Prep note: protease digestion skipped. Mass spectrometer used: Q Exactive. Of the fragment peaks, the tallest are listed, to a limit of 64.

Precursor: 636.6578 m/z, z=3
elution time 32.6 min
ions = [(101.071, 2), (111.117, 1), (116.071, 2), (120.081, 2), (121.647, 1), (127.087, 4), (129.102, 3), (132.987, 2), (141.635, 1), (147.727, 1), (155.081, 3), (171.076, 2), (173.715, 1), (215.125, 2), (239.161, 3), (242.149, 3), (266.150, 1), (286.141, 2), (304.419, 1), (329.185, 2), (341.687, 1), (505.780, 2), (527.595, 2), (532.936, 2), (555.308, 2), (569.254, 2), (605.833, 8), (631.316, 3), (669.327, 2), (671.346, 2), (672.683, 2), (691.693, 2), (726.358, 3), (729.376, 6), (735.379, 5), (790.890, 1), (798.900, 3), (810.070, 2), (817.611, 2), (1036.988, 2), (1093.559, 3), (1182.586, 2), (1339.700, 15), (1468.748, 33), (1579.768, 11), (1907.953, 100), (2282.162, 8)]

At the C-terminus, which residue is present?
P (proline).

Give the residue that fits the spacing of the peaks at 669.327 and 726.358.
It works out to 57.031, which fits glycine (G) (residue mass 57.021).

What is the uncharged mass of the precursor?
Computed: 1906.952 Da. Method: (m/z − 1.00728) × 3.

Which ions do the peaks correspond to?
{"116.07": "y1 +P", "329.19": "y3 +RG", "669.33": "y7", "726.36": "y8 +G", "505.78": "y10 2+ +RK", "555.31": "y11 2+ +V", "605.83": "y12 2+ +T", "1339.70": "y13 +E", "1468.75": "y14 +E", "798.90": "y15 2+ +Q", "532.94": "y15 3+", "569.25": "b5", "1182.59": "b10", "1579.77": "b15", "155.08": "y2-H2O", "171.08": "a2", "1907.95": "p", "101.07": "Imm-Q"}

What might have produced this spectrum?
(-17.03)-QSLQEETVRKGPAGDRGP
How sure: very strong